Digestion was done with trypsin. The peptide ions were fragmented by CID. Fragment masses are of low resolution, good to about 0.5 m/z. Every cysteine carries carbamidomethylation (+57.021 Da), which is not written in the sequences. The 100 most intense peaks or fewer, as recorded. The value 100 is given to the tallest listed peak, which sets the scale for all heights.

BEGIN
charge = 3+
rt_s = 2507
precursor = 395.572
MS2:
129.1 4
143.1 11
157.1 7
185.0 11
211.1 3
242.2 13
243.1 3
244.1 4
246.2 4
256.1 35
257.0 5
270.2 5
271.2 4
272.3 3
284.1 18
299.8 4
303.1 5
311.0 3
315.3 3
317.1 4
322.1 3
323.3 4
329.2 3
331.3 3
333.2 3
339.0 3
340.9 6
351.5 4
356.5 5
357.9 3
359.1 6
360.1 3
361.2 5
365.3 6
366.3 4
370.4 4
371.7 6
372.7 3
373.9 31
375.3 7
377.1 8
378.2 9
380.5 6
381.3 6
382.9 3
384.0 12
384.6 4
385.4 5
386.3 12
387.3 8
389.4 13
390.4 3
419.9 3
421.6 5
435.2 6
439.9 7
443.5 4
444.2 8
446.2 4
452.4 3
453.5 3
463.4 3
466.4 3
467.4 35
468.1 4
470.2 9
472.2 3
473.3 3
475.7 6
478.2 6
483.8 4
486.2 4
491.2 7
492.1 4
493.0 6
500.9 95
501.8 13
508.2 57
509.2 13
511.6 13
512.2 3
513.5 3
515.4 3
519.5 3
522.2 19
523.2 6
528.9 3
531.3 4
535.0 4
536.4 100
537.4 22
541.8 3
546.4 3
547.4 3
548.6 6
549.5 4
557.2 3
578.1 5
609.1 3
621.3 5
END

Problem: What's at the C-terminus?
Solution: R = arginine.

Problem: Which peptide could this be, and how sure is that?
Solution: LAKVVDEALAR
Confidence: good, 90%

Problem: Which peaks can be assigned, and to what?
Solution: 536.4 [y10^2] | 500.9 [y9^2] | 256.1 [b5^2] | 511.6 [b5] | 185.0 [b2] | 470.2 [b9^2] | 378.2 [b7^2 or y7-18^2] | 246.2 [y2]

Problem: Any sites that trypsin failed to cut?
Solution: The peptide has 1, after K3.

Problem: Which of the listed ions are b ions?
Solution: b2, b5 and b9.